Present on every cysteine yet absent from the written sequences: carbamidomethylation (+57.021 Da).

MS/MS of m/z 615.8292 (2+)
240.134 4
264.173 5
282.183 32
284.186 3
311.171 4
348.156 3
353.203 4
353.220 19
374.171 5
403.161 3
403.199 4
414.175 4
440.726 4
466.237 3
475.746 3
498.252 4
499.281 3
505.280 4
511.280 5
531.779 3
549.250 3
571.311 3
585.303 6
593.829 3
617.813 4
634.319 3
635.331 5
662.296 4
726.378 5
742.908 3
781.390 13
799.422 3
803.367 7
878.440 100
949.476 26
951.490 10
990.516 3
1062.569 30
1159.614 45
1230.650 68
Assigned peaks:
  878.440 y7
  1230.650 parent
  1159.614 y10
  282.183 b3
  1062.569 y9
  949.476 y8
  353.220 b4
  781.390 y6
  374.171 internal PFE
  726.378 b7
  264.173 b3-H2O
  505.280 y4
  466.237 y8-H2O²⁺
  531.779 y9²⁺
  634.319 y5
  571.311 y10-H2O²⁺
Match: APLAPFETWAK
Chance of being right: 99%
Modified residues: none; Molecular formula: C60H87N13O15; Calculated monoisotopic mass: 1229.6445 Da; Mass error: -0.5 ppm; Intensity explained: 79%; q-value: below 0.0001; Source protein: NADH-dependent flavin oxidoreductase (CCNA_03179, A0A0H3CAY7); Protein's organism: Caulobacter vibrioides; Observed mass: 1229.644 Da; Residues whose order the peaks leave open: T8-K11

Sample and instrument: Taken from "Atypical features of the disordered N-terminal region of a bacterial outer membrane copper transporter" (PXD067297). In terms of species, the sample is from Caulobacter vibrioides NA1000. Recorded for this sample: strain: NA1000; medium: PYE. Protein cleavage by trypsin. Spectrometer: timsTOF Pro.